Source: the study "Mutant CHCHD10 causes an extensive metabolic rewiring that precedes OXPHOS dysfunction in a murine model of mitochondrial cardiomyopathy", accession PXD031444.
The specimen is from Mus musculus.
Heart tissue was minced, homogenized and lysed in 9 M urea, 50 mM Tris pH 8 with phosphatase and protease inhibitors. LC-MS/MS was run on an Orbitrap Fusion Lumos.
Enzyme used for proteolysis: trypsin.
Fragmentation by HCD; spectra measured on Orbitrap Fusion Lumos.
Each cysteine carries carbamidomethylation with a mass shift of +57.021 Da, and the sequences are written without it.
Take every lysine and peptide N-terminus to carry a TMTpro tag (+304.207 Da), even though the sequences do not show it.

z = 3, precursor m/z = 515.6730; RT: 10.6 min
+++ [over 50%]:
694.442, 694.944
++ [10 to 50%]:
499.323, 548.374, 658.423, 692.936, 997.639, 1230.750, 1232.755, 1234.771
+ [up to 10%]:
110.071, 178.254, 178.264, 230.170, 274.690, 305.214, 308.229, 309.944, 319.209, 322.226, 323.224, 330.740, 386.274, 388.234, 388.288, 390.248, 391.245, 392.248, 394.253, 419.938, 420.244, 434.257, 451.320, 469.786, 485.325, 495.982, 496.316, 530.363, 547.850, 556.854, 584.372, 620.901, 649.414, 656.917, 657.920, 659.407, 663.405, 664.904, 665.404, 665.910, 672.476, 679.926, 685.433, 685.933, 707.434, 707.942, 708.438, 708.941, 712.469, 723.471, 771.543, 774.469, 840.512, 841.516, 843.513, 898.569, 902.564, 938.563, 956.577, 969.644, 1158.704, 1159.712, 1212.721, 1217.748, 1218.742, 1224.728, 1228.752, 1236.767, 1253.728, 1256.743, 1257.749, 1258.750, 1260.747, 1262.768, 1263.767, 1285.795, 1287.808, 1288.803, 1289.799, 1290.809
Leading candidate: none found
Measured neutral mass: 1543.997 Da